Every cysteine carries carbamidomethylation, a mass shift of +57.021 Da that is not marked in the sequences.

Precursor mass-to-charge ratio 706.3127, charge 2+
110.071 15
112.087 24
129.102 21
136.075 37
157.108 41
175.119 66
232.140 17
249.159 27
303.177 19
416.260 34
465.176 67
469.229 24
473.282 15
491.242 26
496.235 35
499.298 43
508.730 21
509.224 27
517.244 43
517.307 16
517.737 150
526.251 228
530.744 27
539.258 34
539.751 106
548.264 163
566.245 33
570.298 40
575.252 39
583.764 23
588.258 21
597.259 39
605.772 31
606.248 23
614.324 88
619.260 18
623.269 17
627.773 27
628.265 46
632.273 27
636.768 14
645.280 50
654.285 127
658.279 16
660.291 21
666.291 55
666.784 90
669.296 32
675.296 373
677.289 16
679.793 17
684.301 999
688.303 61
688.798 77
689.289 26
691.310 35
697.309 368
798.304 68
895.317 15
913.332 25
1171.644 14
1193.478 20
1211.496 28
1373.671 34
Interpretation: no confident match
Measured neutral mass: 1410.611 Da

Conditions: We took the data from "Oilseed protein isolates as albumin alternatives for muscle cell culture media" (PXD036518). Recorded for this sample: organism: Brassica napus; material: rapeseed protein isolate; extract: alkaline extraction, acid precipitation, soluble at pH 7.2, ultrafiltration 3 kDa. Protease for the digest: trypsin. Instrument and fragmentation method: Orbitrap Exploris 480, HCD.